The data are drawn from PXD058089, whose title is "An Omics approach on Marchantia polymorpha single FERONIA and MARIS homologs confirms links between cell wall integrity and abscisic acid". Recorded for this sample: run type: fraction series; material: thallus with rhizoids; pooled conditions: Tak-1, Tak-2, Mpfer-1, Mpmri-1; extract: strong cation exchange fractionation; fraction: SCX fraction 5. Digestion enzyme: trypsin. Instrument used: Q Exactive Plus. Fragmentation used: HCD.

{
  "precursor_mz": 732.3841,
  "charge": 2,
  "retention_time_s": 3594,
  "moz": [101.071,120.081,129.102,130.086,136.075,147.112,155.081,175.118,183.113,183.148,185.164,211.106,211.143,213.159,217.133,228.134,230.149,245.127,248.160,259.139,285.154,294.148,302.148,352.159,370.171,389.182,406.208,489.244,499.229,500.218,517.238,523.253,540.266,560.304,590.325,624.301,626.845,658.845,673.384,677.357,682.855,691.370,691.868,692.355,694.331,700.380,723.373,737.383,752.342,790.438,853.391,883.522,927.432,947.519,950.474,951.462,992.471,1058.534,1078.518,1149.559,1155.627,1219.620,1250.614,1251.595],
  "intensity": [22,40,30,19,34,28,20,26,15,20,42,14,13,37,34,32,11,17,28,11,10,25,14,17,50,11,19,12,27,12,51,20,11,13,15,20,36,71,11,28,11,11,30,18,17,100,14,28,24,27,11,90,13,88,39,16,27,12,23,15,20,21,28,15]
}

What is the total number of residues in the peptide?
13 residues long.

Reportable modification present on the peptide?
Yes, list oxidation on M12.

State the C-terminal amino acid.
That is lysine (K).

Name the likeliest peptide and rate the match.
FPGSQPILTTQM(ox)K
Assignment confidence: very high, 99%

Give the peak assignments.
700.380 (precursor-CH4SO^2+), 883.522 (y8-CH4SO), 947.519 (y8), 658.845 (y12^2+), 517.238 (b5), 370.171 (internal PGSQ), 120.081 (imm F), 626.845 (y12-CH4SO^2+), 217.133 (a2), 129.102 (y1-H2O), 737.383 (y6), 147.112 (y1), 499.229 (b5-H2O), 294.148 (y2), 101.071 (imm Q), 1219.620 (y11), 1155.627 (y11-CH4SO), 523.253 (y4), 624.301 (y5), 130.086 (y1-NH3), 245.127 (b2), 302.148 (b3), 723.373 (precursor-H2O^2+), 560.304 (y5-CH4SO), 489.244 (a5), 673.384 (y6-CH4SO), 230.149 (y2-CH4SO), 389.182 (b4)
Further peaks fit a co-eluting peptide: VITAQC(cam)LSGTGSLR, charge 2, m/z 731.89; its peaks: 175.118 (y1), 213.159 (b2), 590.325 (y6), 677.357 (y7), 790.438 (y8), 950.474 (y9), 1149.559 (y11), 1250.614 (y12)